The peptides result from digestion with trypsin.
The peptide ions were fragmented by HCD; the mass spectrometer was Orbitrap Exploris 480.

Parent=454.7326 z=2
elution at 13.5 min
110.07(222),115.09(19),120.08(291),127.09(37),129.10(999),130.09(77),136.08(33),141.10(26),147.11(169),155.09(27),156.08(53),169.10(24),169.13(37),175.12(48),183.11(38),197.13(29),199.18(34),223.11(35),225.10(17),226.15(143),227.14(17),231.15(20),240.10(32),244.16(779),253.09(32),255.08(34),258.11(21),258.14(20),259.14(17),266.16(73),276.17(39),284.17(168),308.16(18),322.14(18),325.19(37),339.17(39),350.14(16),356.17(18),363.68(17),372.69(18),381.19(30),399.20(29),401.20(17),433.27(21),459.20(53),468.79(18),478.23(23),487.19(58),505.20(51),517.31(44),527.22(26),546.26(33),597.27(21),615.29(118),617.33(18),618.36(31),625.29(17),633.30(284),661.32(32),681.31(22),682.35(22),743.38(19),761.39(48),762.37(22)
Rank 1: FKSFDHK - 99%
Monoisotopic mass: 907.4552 Da
Matched intensity: 56%
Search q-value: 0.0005
Order not fixed by the main ion series: none
Peak annotations: 110.07 immonium H; 120.08 immonium F; 129.10 y1-H2O; 130.09 y1-NH3; 147.11 y1; 259.14 b2-NH3; 266.16 y2-H2O; 276.17 b2; 284.17 y2; 372.69 y6-NH3++; 399.20 y3; 478.23 int(KSFD); 487.19 int(SFDH); 546.26 y4; 615.29 y5-H2O; 625.29 b5; 633.30 y5; 743.38 y6-H2O; 761.39 y6